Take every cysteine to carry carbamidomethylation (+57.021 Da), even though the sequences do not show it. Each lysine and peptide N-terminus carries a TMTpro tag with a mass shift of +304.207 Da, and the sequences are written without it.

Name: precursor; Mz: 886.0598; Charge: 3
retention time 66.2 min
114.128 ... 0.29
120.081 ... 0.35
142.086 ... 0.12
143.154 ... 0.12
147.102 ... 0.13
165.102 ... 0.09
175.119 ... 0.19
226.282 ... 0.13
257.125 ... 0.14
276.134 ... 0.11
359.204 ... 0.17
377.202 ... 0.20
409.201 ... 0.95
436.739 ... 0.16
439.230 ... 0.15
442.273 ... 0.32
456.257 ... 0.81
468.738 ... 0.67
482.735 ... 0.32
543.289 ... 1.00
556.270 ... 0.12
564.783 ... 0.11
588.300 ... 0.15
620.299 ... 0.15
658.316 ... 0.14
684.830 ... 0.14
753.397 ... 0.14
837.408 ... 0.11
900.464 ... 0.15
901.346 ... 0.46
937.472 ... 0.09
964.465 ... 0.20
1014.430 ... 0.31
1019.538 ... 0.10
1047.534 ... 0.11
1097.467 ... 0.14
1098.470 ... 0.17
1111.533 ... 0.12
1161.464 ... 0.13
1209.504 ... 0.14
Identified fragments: 175.119 y1 +R; 359.204 y3 +PS; 456.257 y4 +P; 543.289 y5 +S; 658.316 y6 +D; 901.346 y7 +Y[Phospho]; 1014.430 y8 +I; 1161.464 y9 +M[Oxidation]; 442.273 b1 +H; 409.201 b5 2+; 964.465 b6 +F; 482.735 b6 2+; 1111.533 b7 +F; 556.270 b7 2+; 620.299 b8 2+ +Q; 439.230 y4-NH3; 1097.467 y9-CH4SO; 753.397 b5-CH4SO; 900.464 b6-CH4SO; 1047.534 b7-CH4SO; 257.125 int QQ; 276.134 int FQ; 120.081 imm. F; 1098.470 y9-CH4SO isotope
Rank 1: HGM[Oxidation]NGFFQQQM[Oxidation]IY[Phospho]DSPPSR [99%]
Monoisotopic mass: 2655.1572 Da
Error: +0.1 ppm
Explained intensity: 71%
Bond coverage: 13 of 18
Species: Homo sapiens
Residues the ladder does not order: G2-G5, P17-S18

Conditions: The sample originates from Homo sapiens. Digestion was done with trypsin. The instrument in this experiment was Orbitrap Exploris 480; ions were fragmented by HCD.